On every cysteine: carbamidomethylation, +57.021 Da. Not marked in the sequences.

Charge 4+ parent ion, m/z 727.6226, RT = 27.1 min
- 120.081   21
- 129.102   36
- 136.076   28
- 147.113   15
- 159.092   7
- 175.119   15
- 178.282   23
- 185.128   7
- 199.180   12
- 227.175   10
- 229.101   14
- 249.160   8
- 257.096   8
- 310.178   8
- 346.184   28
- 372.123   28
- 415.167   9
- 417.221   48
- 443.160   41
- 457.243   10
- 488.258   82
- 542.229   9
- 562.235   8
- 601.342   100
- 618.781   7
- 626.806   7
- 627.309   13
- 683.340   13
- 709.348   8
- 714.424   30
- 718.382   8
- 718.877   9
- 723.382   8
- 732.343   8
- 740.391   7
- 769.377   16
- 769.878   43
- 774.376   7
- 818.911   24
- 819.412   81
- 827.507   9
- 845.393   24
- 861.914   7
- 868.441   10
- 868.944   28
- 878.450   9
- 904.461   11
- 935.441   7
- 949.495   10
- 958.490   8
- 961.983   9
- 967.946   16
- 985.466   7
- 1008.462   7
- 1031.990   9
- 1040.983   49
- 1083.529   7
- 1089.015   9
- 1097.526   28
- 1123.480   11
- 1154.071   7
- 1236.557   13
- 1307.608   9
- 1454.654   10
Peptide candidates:
- DKAEQCIYDLAFKPDGTQLILAAGNR (near certain, 98%)
Molecular formula: C127H203N35O41S
Cleavages seen: 12 of 25
From protein: Intraflagellar transport protein 122 homolog (Ift122, Q6NWV3)
Organism: Mus musculus
Observed mass: 2906.461 Da
Order not fixed by the main ion series: D1-I7, Y8-D9, K13-Q18, G24-N25
Assignments:
- 120.081   21 "imm(F)"
- 129.102   36 "none"
- 136.076   28 "imm(Y)"
- 147.113   15 "none"
- 159.092   7 "none"
- 175.119   15 "y1"
- 178.282   23 "none"
- 185.128   7 "internal LA"
- 199.180   12 "internal LI-28"
- 227.175   10 "internal LI"
- 229.101   14 "none"
- 249.160   8 "none"
- 257.096   8 "none"
- 310.178   8 "none"
- 346.184   28 "y3"
- 372.123   28 "none"
- 415.167   9 "none"
- 417.221   48 "y4"
- 443.160   41 "none"
- 457.243   10 "internal KAEQ"
- 488.258   82 "y5"
- 542.229   9 "none"
- 562.235   8 "b9^2"
- 601.342   100 "y6"
- 618.781   7 "b10^2"
- 626.806   7 "none"
- 627.309   13 "none"
- 683.340   13 "none"
- 709.348   8 "none"
- 714.424   30 "y7"
- 718.382   8 "none"
- 718.877   9 "none"
- 723.382   8 "none"
- 732.343   8 "none"
- 740.391   7 "none"
- 769.377   16 "none"
- 769.878   43 "none"
- 774.376   7 "none"
- 818.911   24 "none"
- 819.412   81 "none"
- 827.507   9 "y8"
- 845.393   24 "b7"
- 861.914   7 "none"
- 868.441   10 "none"
- 868.944   28 "none"
- 878.450   9 "none"
- 904.461   11 "none"
- 935.441   7 "none"
- 949.495   10 "none"
- 958.490   8 "none"
- 961.983   9 "none"
- 967.946   16 "b17-18^2"
- 985.466   7 "none"
- 1008.462   7 "none"
- 1031.990   9 "b18-18^2"
- 1040.983   49 "b18^2"
- 1083.529   7 "none"
- 1089.015   9 "b19-17^2"
- 1097.526   28 "b19^2"
- 1123.480   11 "b9"
- 1154.071   7 "b20^2"
- 1236.557   13 "b10"
- 1307.608   9 "b11"
- 1454.654   10 "b12"

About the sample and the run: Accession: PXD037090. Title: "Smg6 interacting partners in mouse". The sample material stems from Mus musculus. The sample: material: chromatoid body from testis; genotype: control (Smg6 floxed, Ngn3-Cre negative); extract: DDX4 immunoprecipitation (chromatoid body isolation). Peptides were generated by digestion with trypsin. Measured on LTQ Orbitrap Elite (HCD).